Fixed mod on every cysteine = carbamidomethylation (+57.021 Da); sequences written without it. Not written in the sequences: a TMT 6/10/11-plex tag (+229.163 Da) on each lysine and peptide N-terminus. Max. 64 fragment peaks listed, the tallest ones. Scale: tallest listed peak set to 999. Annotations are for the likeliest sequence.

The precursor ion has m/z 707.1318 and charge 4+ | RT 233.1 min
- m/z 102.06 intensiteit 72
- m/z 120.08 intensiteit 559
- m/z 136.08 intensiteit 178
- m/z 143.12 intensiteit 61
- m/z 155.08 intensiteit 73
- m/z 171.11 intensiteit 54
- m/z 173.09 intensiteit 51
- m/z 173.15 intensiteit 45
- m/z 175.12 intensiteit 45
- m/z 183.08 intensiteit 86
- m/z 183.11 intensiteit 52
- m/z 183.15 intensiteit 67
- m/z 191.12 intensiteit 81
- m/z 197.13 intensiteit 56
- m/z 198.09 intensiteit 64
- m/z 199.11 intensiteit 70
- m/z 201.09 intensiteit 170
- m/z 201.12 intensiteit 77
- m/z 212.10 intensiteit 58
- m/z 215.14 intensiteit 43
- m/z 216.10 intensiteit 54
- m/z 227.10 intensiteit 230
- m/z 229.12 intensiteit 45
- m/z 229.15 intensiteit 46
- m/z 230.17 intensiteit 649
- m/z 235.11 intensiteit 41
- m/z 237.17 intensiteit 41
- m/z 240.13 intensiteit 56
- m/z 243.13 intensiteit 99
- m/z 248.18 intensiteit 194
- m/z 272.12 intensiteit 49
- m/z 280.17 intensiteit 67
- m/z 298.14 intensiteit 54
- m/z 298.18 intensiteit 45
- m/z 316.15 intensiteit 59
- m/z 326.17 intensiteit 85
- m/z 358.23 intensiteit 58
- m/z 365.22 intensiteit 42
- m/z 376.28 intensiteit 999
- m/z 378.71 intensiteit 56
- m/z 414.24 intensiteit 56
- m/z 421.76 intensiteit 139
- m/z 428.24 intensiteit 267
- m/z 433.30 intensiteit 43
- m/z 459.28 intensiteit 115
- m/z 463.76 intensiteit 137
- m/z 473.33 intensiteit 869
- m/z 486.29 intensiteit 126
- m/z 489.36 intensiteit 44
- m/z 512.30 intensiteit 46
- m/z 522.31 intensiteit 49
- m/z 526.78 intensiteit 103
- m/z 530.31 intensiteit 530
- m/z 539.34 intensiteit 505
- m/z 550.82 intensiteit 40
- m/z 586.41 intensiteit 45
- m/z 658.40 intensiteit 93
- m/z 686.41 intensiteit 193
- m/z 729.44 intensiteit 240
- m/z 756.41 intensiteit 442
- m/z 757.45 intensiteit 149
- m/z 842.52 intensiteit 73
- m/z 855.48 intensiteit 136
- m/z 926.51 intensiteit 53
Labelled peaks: 376.28 [y1]; 230.17 [whole tag]; 120.08 [immonium F]; 530.31 [b3]; 539.34 [y2]; 756.41 [b5]; 227.10 [internal PE]; 686.41 [y3]; 136.08 [immonium Y]; 201.09 [internal AE]; 757.45 [y4]; 855.48 [b6]; 459.28 [b2]; 243.13 [internal EL]; 183.08 [internal AE-H2O]; 326.17 [internal PEV]; 201.12 [internal LS]; 155.08 [internal TA-H2O]; 102.06 [immonium E]; 199.11 [internal PE-CO]; 198.09 [internal ASG-H2O]; 143.12 [internal VA-CO]; 316.15 [internal LSD]; 358.23 [b1]; 298.14 [internal APE]; 216.10 [internal ASG]; 171.11 [internal VA]; 926.51 [b7]; 183.11 [internal LS-H2O]; 173.09 [internal TA]; 272.12 [internal AAE]; 512.30 [b3-H2O]; 229.12 [internal EV]; 215.14 [internal EL-CO]
Best hit: QTAPEVASGAAEAELSDLVAFYK
Estimated confidence: 90%
PTMs: only the fixed ones
Chemical formula: C121[13C]8H203N27[15N]2O41
Error: +2.8 ppm
Explained intensity: 65%
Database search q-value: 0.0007
Source protein: arginine--tRNA ligase (EMIHUDRAFT_426871, R1D023)
Protein's organism: Emiliania huxleyi
Residues the ladder does not order: P4-E5, S8-V19

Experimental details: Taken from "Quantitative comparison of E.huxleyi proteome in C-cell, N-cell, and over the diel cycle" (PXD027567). The sample originates from Emiliania huxleyi. enzyme=trypsin. The fragmentation method was HCD, and the measurements were made on Q Exactive HF.